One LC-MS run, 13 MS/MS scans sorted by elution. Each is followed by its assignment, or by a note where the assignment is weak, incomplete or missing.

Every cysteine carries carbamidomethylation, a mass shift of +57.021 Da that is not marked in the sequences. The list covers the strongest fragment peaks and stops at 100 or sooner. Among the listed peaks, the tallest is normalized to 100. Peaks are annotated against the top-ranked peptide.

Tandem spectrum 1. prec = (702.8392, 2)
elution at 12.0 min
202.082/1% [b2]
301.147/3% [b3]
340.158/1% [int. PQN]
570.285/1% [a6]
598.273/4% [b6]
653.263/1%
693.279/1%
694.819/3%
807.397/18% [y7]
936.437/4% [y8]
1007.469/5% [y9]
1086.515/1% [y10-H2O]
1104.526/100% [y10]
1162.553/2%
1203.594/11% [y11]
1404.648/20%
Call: SNVPAEPQNYSAK - 90%

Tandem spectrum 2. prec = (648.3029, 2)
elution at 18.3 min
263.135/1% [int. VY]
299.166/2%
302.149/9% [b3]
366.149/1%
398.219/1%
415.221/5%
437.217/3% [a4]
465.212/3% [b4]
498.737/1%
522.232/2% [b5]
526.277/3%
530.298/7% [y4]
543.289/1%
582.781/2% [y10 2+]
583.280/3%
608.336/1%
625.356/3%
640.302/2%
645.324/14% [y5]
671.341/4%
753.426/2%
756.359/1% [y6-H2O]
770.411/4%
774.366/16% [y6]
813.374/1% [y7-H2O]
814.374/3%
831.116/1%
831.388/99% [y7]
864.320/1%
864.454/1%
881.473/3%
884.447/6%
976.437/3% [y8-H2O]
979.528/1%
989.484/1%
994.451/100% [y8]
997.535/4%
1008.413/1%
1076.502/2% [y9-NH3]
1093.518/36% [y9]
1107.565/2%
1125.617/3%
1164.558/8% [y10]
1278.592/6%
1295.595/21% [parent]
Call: MAVYGEDNQLR - 99%

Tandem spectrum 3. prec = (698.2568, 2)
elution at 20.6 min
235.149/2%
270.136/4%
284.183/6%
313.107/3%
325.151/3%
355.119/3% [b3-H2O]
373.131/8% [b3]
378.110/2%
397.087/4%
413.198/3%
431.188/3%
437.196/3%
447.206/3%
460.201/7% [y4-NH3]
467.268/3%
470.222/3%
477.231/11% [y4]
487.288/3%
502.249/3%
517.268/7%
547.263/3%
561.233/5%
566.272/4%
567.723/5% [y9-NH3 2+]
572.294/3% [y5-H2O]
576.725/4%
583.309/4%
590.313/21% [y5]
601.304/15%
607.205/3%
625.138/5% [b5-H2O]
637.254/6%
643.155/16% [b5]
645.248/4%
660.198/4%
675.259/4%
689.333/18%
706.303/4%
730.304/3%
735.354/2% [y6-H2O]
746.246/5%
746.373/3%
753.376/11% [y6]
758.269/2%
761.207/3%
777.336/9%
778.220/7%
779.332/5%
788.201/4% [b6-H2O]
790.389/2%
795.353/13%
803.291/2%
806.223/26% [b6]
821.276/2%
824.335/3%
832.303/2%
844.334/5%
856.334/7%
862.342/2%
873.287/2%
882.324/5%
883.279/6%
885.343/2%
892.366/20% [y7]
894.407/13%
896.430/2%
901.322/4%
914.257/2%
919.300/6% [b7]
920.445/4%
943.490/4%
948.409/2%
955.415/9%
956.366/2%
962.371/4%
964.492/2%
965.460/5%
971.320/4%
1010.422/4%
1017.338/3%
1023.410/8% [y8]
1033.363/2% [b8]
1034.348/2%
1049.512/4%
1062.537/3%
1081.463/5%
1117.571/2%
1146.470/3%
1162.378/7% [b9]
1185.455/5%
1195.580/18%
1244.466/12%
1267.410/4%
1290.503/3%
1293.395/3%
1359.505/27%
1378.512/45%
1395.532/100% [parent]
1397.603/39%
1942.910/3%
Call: DEQMDYLNESK with an aluminium ion in place of three protons (+23.958 Da) (unlocalised) - 90%

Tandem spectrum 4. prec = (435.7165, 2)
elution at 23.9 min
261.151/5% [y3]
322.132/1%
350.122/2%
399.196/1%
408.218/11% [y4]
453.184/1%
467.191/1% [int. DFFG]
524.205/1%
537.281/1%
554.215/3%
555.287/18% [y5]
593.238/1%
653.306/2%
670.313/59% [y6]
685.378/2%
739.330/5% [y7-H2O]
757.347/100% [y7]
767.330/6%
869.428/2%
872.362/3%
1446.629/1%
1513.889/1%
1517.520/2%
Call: LSDFFGGK - 99%

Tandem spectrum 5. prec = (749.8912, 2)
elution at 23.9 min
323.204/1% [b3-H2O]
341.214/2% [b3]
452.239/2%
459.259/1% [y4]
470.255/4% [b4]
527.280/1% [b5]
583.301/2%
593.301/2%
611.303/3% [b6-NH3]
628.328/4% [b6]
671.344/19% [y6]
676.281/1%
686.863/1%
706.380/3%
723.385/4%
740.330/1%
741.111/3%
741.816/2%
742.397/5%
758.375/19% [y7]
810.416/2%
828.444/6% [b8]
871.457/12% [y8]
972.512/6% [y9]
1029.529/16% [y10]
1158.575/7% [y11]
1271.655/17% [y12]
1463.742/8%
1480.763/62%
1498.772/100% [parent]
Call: QVLEGTLSPDANVR - 99%

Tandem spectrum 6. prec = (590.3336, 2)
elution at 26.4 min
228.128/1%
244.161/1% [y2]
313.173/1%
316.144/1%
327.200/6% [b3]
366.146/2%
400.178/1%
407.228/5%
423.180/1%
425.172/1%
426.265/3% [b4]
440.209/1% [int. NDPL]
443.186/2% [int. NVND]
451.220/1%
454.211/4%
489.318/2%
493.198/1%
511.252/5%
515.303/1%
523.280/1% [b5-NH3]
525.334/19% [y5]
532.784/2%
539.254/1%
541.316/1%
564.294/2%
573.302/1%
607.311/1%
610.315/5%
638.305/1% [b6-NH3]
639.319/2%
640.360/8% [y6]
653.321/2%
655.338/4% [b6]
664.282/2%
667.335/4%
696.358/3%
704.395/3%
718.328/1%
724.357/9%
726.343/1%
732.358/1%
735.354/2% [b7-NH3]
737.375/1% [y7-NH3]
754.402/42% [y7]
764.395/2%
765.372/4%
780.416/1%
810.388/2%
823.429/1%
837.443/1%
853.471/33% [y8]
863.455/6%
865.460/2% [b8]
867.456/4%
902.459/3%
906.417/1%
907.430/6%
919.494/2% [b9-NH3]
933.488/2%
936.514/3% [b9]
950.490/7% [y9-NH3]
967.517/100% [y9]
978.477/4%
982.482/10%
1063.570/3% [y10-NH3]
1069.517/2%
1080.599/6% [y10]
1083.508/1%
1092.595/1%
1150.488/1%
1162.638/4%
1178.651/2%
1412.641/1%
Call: VINVNDPLAPK - 99%

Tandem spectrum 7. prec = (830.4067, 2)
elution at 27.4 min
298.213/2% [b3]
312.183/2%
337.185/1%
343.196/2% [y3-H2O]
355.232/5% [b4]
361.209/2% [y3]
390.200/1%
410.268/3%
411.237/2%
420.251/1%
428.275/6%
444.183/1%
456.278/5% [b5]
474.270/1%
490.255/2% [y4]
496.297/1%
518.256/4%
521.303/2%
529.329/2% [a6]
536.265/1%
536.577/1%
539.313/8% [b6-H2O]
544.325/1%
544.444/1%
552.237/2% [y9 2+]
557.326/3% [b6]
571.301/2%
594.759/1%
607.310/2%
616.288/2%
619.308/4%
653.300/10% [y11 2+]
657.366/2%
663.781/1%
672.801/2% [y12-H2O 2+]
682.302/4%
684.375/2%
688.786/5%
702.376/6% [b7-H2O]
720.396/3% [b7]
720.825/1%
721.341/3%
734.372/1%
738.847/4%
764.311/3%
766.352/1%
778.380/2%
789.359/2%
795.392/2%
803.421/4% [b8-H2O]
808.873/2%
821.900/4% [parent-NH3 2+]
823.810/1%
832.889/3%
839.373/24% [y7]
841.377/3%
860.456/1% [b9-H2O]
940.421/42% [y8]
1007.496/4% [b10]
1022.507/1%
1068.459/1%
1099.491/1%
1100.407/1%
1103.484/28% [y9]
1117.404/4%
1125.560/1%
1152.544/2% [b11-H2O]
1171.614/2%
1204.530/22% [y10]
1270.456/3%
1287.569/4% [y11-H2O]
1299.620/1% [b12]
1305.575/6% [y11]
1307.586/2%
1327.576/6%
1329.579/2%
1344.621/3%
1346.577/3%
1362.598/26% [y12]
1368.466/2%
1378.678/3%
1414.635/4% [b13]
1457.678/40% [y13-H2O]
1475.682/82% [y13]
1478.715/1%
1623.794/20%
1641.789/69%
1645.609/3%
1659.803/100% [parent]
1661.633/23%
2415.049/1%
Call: AILGTTYTGEYEDVK - 99%

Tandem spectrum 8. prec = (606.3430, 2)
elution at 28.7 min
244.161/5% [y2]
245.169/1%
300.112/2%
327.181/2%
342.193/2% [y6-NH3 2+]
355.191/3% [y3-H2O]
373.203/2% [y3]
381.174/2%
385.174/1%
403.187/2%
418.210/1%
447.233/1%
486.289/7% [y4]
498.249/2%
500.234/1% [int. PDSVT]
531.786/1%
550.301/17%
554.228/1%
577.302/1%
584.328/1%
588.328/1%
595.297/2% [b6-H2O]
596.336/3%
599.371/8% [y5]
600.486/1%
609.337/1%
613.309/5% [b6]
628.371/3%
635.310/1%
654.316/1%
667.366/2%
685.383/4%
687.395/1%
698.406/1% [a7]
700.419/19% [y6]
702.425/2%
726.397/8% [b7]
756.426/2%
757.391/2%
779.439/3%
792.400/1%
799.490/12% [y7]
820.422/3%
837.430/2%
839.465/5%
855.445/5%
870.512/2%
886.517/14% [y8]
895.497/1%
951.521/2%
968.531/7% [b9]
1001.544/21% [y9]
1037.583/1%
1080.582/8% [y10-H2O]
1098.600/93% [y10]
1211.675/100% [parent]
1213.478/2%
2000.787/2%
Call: LPDSVTIIEPK - 99%

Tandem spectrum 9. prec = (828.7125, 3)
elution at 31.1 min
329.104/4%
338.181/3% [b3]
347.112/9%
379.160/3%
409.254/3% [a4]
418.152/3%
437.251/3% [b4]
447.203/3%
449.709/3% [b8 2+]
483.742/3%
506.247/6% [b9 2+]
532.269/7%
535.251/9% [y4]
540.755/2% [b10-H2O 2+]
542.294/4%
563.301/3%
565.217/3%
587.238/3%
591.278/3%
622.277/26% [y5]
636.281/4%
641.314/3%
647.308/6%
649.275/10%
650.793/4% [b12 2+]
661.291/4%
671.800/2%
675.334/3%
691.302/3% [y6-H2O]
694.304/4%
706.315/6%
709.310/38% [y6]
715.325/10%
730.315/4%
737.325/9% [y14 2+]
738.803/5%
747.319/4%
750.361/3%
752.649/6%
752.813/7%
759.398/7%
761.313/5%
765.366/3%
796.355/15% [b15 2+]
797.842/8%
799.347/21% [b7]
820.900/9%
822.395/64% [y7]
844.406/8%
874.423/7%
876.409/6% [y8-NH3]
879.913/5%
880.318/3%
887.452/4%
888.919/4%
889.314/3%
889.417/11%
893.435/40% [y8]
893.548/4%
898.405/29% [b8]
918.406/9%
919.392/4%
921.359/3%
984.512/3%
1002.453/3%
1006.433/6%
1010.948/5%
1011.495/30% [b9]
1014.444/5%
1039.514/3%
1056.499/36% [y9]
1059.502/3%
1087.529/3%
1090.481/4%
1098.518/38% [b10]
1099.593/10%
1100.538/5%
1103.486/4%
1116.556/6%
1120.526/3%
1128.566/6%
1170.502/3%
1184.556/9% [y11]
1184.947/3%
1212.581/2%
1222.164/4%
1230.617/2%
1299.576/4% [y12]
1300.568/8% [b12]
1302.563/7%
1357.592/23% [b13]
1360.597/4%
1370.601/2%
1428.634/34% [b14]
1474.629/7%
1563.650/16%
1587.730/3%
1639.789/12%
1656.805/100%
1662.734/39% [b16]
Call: SHIVSDCVISSDGAYALSSSWDK - 99%

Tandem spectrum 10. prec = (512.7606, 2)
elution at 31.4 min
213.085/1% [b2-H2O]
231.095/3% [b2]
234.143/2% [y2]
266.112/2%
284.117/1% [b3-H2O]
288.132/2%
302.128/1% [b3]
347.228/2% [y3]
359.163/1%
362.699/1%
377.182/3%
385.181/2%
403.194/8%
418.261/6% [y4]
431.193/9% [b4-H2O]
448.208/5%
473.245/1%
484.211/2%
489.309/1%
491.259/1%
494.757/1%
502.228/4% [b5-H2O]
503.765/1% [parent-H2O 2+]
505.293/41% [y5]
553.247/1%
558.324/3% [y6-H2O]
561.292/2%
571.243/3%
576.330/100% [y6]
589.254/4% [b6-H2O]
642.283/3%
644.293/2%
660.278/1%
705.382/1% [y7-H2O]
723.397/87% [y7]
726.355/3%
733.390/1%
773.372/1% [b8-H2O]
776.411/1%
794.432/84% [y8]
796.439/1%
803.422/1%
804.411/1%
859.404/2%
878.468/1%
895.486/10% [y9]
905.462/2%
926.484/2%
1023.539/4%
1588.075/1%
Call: ETAFASAISK - 99%

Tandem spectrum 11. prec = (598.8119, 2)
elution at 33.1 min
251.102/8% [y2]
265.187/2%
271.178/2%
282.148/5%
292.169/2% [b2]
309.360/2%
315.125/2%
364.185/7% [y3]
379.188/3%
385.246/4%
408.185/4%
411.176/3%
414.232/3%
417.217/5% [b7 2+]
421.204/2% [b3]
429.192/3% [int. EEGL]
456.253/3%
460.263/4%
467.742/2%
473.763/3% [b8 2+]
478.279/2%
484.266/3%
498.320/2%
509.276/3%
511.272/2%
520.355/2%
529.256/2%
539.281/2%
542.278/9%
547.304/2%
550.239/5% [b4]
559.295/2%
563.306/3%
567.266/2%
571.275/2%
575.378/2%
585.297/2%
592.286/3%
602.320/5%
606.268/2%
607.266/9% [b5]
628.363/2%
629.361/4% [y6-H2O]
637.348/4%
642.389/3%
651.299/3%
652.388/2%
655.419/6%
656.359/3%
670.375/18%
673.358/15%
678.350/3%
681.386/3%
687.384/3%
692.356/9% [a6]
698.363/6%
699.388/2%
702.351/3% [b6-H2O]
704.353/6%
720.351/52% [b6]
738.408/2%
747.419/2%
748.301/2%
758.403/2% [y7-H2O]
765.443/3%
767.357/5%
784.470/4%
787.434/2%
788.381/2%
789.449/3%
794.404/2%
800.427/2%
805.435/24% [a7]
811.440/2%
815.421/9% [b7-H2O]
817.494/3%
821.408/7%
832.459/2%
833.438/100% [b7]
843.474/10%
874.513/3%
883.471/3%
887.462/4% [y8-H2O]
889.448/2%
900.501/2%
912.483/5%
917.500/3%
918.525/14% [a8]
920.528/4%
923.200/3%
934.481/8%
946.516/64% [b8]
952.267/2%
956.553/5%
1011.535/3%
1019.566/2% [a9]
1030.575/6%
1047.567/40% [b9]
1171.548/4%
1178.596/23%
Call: YKEEGLLLTM - 99%

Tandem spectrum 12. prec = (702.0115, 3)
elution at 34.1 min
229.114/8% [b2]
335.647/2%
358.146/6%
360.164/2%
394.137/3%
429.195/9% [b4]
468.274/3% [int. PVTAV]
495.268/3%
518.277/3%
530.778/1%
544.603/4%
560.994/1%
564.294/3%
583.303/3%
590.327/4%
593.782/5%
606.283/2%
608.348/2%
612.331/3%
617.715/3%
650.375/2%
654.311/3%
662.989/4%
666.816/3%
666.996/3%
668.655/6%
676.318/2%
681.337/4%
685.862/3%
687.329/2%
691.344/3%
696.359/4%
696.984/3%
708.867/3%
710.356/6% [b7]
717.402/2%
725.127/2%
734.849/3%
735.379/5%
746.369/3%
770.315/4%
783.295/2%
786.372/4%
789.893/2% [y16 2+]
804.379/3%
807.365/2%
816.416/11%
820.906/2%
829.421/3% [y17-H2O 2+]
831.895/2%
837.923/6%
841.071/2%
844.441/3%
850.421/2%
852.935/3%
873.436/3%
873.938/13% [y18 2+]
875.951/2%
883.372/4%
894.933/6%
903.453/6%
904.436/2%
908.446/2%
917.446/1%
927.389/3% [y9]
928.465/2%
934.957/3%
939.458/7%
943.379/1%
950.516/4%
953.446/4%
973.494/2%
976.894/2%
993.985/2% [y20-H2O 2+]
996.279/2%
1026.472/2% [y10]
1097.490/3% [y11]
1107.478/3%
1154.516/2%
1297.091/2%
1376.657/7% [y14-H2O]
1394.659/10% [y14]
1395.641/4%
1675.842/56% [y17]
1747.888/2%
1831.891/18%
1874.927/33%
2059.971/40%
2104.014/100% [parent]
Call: VEEAPLAPVTAVVDGTSEAPK + an aluminium ion in place of three protons (+23.958 Da) (site open) - 40%

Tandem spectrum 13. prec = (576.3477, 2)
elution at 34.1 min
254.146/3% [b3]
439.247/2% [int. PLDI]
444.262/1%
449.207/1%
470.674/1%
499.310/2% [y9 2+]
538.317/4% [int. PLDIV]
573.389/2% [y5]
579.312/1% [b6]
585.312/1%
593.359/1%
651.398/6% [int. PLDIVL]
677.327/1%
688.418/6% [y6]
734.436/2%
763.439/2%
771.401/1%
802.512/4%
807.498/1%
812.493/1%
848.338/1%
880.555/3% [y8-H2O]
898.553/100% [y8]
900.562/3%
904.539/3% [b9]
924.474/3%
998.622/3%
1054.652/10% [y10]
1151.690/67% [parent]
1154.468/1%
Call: PGVPLDIVLTK - 99%

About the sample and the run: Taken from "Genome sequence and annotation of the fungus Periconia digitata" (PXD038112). Organism: Periconia digitata. The sample: strain: Y3 (CNCM I-4278); material: mycelium. Proteins were digested with trypsin. Note that the instrument was timsTOF Pro.